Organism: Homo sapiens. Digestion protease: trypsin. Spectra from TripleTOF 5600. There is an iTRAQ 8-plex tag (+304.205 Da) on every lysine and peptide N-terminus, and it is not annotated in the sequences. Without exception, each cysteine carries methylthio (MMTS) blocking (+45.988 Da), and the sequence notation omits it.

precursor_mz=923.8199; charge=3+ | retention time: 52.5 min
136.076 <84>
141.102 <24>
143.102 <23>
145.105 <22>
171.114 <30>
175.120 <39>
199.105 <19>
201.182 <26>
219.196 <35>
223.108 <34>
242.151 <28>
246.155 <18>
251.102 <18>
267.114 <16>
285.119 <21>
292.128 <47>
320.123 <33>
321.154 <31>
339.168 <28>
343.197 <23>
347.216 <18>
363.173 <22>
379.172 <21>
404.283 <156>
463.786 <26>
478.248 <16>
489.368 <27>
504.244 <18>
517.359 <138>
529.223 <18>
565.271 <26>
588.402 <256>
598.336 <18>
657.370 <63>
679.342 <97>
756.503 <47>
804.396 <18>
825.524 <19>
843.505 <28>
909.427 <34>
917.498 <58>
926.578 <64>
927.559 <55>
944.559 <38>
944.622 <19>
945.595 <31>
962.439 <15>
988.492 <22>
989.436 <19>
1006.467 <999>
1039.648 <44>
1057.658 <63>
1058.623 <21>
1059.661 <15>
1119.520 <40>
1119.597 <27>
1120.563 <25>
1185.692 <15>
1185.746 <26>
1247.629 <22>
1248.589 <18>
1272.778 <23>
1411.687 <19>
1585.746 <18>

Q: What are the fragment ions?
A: 175.120 (y1) | 246.155 (y2) | 478.248 (y4) | 565.271 (y5) | 909.427 (y8) | 1006.467 (y9) | 1247.629 (y11) | 404.283 (b1) | 517.359 (b2) | 588.402 (b3) | 756.503 (b5) | 944.559 (b7) | 1057.658 (b8) | 1185.692 (b9) | 989.436 (y9-NH3) | 825.524 (b6-H2O) | 926.578 (b7-H2O) | 1039.648 (b8-H2O) | 489.368 (a2) | 223.108 (int. SY-CO) | 242.151 (int. LQ) | 251.102 (int. SY) | 292.128 (int. YQ) | 343.197 (int. TLQ) | 529.223 (int. PTENS) | 136.076 (Y immonium)

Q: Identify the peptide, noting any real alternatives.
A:
- VLAPASTLQSSYQIPTENSMTAR - very high, 99%

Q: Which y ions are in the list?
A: y1, y2, y4, y5, y8, y9 and y11.

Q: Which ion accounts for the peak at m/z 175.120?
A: The peak at m/z 175.120 is the ion y1, which here means the last residue (R), charge 1+.

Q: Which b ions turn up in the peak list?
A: b1, b2, b3, b5, b7, b8 and b9.

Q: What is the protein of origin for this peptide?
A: Desmoglein-2 (DSG2, Q14126), residues 1050 to 1072.